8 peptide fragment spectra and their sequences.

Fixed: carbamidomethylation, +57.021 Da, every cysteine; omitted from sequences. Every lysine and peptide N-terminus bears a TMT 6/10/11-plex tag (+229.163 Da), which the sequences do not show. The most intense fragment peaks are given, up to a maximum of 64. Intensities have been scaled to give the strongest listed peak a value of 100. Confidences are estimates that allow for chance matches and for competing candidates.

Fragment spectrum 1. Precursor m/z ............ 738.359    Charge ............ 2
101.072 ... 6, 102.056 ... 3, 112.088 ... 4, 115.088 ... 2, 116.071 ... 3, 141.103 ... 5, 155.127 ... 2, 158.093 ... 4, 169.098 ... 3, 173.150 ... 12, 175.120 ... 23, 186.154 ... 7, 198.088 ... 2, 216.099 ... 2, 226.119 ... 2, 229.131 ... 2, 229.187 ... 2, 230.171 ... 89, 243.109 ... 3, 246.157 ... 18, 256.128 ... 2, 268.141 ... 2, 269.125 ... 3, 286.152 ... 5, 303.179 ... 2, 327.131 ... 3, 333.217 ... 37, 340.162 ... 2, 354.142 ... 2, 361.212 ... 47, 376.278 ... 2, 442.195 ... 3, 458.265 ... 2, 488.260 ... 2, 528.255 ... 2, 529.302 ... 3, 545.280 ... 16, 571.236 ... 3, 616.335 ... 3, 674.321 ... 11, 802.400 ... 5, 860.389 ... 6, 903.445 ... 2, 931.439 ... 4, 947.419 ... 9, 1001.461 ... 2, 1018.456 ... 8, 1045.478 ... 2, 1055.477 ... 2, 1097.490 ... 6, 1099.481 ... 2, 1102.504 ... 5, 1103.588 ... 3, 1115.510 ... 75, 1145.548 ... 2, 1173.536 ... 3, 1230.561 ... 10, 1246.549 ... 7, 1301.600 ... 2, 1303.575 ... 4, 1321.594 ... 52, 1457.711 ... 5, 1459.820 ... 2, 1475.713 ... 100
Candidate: MPASGEEGGGAQR
Reliability: 0.99
Elemental formula: C56[13C]4H99N18[15N]O22S | Protein match: Tol-Pal system protein TolB (tolB, Q0K7W5)
Fragment assignments: immonium Q 101.07 | immonium E 102.06 | immonium R-NH3 112.09 | PA-CO internal 141.10 | y1-NH3 158.09 | PA internal 169.10 | y1 175.12 | ASG-H2O internal 198.09 | ASG internal 216.10 | tag ion 230.17 | GGGA internal 243.11 | PAS internal 256.13 | y2-NH3 286.15 | y2 303.18 | a1 333.22 | b1 361.21 | PASGE internal 442.20 | b2 458.27 | y5 488.26 | y6-NH3 528.26 | b3 529.30 | y6 545.28 | PASGEE internal 571.24 | b4 616.34 | y7 674.32 | b6 802.40 | y9 860.39 | a7 903.45 | b7 931.44 | y10 947.42 | y11 1018.46 | b9 1045.48 | y12-H2O 1097.49 | b10 1102.50 | y12 1115.51 | a11 1145.55 | b11 1173.54 | b12 1301.60 | precursor 1475.71

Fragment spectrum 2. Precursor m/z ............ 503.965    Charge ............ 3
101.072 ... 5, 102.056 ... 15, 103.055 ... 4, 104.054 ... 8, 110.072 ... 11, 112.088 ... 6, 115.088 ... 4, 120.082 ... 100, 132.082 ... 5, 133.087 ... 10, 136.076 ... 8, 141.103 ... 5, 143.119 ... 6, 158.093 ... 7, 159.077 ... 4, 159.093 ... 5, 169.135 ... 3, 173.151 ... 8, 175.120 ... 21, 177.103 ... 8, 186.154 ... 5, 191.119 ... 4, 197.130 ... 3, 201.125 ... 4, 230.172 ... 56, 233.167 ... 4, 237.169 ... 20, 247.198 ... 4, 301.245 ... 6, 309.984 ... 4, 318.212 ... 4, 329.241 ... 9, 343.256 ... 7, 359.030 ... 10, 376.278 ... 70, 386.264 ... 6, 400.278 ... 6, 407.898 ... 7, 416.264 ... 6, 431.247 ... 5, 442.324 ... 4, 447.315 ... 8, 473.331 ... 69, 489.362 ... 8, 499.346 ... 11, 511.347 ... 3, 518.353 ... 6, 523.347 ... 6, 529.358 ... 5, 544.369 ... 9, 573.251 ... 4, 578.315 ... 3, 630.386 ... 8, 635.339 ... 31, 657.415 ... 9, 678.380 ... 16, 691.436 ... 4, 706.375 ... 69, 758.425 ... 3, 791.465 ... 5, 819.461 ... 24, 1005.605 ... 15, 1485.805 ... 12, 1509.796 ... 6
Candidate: GSGFGALFAPK
Reliability: 0.99
Elemental formula: C66[13C]8H114N14[15N]2O17 | Protein match: Protein-methionine-sulfoxide reductase catalytic subunit MsrP (msrP, Q0K658)
Fragment assignments: immonium F 120.08 | tag ion 230.17 | y2++ 237.17 | y1 376.28 | b3 431.25 | y2 473.33 | y3 544.37 | b4 578.32 | b5 635.34 | a6 678.38 | y4 691.44 | b6 706.38 | a7 791.47 | b7 819.46

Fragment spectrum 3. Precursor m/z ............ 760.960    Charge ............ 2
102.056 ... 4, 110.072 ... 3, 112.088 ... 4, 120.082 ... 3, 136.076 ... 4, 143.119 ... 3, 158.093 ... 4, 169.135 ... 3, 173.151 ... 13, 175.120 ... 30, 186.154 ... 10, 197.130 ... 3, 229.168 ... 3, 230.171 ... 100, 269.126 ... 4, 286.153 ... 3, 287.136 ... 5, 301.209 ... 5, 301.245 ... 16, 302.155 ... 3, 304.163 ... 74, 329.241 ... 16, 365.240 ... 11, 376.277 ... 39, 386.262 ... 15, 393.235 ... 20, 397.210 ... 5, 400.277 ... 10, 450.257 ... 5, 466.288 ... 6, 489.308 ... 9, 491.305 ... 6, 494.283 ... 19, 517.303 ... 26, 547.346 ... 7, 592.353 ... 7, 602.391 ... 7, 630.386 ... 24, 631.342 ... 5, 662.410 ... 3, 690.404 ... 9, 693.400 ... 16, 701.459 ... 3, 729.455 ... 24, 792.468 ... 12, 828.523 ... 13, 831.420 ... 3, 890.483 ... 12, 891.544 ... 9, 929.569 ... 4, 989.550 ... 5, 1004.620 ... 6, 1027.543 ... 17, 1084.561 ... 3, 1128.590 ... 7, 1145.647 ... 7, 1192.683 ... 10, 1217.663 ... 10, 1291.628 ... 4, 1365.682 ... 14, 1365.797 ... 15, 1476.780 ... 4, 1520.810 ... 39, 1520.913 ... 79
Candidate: VGMIVVTTDK
Reliability: 0.99
Elemental formula: C62[13C]8H123N13[15N]2O19S | Protein match: ATP synthase gamma chain (atpG, Q0K5M6)
Fragment assignments: tag ion 230.17 | a1 301.25 | GMI internal 302.16 | b1 329.24 | y1 376.28 | b2 386.26 | a3 489.31 | y2 491.31 | b3 517.30 | y3 592.35 | a4 602.39 | b4 630.39 | y4 693.40 | a5 701.46 | b5 729.46 | y5 792.47 | b6 828.52 | y6 891.54 | b7 929.57 | y7 1004.62 | b9 1145.65 | y9 1192.68 | precursor 1520.91

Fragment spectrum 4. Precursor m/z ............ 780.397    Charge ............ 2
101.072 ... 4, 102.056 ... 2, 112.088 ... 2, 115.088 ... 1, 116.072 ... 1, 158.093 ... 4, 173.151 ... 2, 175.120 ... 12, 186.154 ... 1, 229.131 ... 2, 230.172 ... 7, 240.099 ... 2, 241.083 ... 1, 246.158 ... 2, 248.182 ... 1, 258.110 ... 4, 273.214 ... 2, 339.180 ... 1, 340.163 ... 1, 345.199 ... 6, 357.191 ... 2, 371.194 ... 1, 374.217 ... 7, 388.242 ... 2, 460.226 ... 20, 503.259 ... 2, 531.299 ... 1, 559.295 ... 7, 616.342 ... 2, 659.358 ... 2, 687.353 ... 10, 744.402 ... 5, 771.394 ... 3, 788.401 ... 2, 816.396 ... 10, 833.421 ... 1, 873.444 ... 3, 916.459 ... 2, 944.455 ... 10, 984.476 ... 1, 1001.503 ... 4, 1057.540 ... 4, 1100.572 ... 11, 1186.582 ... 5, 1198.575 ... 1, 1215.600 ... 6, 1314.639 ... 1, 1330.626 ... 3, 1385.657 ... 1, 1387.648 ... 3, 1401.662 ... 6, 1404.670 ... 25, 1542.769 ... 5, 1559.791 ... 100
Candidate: DDVQEQLEQAR
Reliability: 0.99
Elemental formula: C61[13C]4H107N18[15N]O25 | Protein match: peptidylprolyl isomerase (H16_A1514, Q0KBH5)
Fragment assignments: immonium Q 101.07 | immonium E 102.06 | immonium R-NH3 112.09 | y1-NH3 158.09 | y1 175.12 | y2-NH3 229.13 | tag ion 230.17 | QE-H2O internal 240.10 | y2 246.16 | QE internal 258.11 | b1 345.20 | y3-NH3 357.19 | EQL internal 371.19 | y3 374.22 | b2 460.23 | y4 503.26 | a3 531.30 | b3 559.30 | y5 616.34 | a4 659.36 | b4 687.35 | y6 744.40 | precursor-H2O++ 771.39 | a5 788.40 | b5 816.40 | y7 873.44 | a6 916.46 | b6 944.46 | y8-NH3 984.48 | y8 1001.50 | b7 1057.54 | y9 1100.57 | b8 1186.58 | y10-NH3 1198.58 | y10 1215.60 | b9 1314.64 | precursor 1559.79

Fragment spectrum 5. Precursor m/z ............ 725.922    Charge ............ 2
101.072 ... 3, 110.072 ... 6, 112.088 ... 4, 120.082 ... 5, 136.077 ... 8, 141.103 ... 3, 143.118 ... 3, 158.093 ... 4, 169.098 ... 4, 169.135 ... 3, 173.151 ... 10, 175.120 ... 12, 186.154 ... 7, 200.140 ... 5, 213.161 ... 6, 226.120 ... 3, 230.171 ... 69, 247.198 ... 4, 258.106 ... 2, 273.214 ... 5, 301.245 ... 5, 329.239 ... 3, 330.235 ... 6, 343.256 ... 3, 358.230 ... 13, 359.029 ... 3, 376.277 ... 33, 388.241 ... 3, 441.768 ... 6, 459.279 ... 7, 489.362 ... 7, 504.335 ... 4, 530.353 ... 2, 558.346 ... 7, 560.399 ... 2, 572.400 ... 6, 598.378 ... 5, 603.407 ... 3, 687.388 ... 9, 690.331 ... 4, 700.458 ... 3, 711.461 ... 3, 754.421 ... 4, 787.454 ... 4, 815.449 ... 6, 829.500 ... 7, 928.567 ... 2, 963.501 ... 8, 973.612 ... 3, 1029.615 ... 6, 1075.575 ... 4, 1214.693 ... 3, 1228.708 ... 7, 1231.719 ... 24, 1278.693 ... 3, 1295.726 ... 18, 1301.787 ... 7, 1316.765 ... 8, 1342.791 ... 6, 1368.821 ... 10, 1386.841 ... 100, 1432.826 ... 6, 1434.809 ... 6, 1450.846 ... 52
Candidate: QTVEQM[Oxidation]LK
Reliability: 0.99
Elemental formula: C57[13C]8H113N13[15N]2O19S | Protein match: Elongation factor Ts (tsf, Q0KA17)
Fragment assignments: immonium Q 101.07 | tag ion 230.17 | a1 330.24 | b1 358.23 | y1 376.28 | b2 459.28 | y2 489.36 | a3 530.35 | b3 558.35 | y3-CH4SO 572.40 | b4 687.39 | y4-CH4SO 700.46 | a5 787.45 | b5 815.45 | y5-CH4SO 829.50 | y6-CH4SO 928.57 | y7-CH4SO 1029.62 | b7 1075.58 | precursor 1450.85

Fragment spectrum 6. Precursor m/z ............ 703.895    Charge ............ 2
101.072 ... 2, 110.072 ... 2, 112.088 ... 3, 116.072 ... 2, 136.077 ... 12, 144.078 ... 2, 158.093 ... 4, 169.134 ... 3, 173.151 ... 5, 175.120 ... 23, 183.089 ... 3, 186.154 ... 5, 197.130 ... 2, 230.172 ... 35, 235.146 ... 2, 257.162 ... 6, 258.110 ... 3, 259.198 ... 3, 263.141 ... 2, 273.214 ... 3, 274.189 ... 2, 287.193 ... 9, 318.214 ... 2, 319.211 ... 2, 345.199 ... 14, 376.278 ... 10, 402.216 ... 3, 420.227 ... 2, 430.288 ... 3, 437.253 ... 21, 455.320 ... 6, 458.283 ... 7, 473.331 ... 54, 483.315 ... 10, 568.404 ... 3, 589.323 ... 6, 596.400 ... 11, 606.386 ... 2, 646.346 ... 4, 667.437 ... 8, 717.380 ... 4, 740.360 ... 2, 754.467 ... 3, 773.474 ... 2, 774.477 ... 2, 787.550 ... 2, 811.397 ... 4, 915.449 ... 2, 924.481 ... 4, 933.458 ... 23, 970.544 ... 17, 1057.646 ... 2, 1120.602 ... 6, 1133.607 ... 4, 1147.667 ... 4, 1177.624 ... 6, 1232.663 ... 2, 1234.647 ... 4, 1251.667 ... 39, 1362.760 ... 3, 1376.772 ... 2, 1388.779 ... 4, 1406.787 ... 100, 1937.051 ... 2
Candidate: GPVIASTDYVR
Reliability: 0.99
Elemental formula: C60[13C]4H104N15[15N]O19 | Protein match: Pyruvate dehydrogenase E1 component (pdhA, Q59097)
Fragment assignments: immonium R-NH3 112.09 | immonium Y 136.08 | y1-NH3 158.09 | y1 175.12 | tag ion 230.17 | y2-NH3 257.16 | a1 259.20 | y2 274.19 | b1 287.19 | y3-NH3 420.23 | y3 437.25 | a3 455.32 | b3 483.32 | a4 568.40 | b4 596.40 | b5 667.44 | y6 740.36 | b6 754.47 | y7 811.40 | y8 924.48 | b8 970.54 | y10 1120.60 | b9 1133.61 | precursor 1406.79

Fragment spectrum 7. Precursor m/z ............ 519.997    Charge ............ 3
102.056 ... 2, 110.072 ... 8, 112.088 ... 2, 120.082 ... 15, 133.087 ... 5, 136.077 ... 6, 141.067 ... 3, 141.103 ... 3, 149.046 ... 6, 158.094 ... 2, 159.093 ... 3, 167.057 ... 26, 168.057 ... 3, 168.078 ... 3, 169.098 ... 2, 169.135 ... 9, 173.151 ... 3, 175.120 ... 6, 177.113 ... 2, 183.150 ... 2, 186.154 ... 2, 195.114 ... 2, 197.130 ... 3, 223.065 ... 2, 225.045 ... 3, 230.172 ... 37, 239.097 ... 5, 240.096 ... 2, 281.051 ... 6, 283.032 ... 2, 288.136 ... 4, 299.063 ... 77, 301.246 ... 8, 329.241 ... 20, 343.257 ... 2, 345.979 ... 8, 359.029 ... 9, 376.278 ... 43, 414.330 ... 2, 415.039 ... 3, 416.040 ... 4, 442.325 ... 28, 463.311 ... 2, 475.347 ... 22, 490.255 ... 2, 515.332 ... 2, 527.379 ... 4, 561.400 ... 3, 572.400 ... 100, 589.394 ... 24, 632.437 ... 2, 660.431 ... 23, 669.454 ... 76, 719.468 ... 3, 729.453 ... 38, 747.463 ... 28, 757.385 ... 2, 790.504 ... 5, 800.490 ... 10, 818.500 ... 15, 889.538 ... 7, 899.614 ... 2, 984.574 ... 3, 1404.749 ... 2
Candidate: VIFASAAPPVK
Reliability: 0.99
Elemental formula: C69[13C]8H126N14[15N]2O17 | Protein match: Amidophosphoribosyltransferase (purF, Q0K8I2)
Fragment assignments: immonium F 120.08 | AP-CO internal 141.10 | AP internal 169.10 | PV-CO internal 169.14 | PP internal 195.11 | PV internal 197.13 | tag ion 230.17 | a1 301.25 | b1 329.24 | y1 376.28 | a2 414.33 | b2 442.33 | y2 475.35 | a3 561.40 | y3 572.40 | b3 589.39 | a4 632.44 | b4 660.43 | y4 669.45 | a5 719.47 | b5-H2O 729.45 | b5 747.46 | a6 790.50 | b6-H2O 800.49 | b6 818.50 | b7 889.54

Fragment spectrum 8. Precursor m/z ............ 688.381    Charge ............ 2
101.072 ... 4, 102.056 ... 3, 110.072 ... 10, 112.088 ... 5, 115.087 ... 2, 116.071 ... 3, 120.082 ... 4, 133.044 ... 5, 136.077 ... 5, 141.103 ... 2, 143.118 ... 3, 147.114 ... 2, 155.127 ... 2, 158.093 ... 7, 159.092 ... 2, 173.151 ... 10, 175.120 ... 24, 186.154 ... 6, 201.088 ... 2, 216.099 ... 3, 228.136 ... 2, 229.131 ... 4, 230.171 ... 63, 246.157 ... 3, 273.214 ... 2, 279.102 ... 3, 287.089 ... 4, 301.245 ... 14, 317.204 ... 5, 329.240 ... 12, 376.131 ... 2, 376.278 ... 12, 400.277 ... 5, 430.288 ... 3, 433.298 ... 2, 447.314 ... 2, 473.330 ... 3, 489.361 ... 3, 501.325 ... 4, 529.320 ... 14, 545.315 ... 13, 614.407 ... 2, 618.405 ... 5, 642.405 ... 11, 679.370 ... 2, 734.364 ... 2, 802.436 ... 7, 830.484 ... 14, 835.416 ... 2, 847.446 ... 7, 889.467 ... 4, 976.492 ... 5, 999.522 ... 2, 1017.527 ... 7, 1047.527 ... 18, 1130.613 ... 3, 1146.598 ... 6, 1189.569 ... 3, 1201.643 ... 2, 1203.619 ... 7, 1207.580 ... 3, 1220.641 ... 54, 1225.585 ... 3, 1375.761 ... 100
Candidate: VAEICSQLAR
Reliability: 0.99
Elemental formula: C55[13C]4H103N16[15N]O18S | Protein match: UDP-N-acetylglucosamine--N-acetylmuramyl-(pentapeptide) pyrophosphoryl-undecaprenol N-acetylglucosamine transferase (murG, Q0K6M4)
Fragment assignments: immonium Q 101.07 | immonium E 102.06 | immonium R-NH3 112.09 | immonium C(cam) 133.04 | y1-NH3 158.09 | y1 175.12 | y2-NH3 229.13 | tag ion 230.17 | y2 246.16 | a1 301.25 | b1 329.24 | CSQ internal 376.13 | b2 400.28 | a3 501.33 | b3 529.32 | a4 614.41 | b4 642.41 | y6 734.36 | b5 802.44 | y7 847.45 | b6 889.47 | y8 976.49 | b7-H2O 999.52 | b7 1017.53 | y9 1047.53 | b8 1130.61 | b9 1201.64 | precursor 1375.76

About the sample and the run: Sample from Cupriavidus necator H16. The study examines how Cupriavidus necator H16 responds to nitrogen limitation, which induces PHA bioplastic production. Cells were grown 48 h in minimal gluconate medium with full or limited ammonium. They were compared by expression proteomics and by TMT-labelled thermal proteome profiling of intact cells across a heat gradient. The enzyme used for digestion was trypsin. These spectra were measured on Q Exactive. Note that fragments of known charge are reported as if singly charged.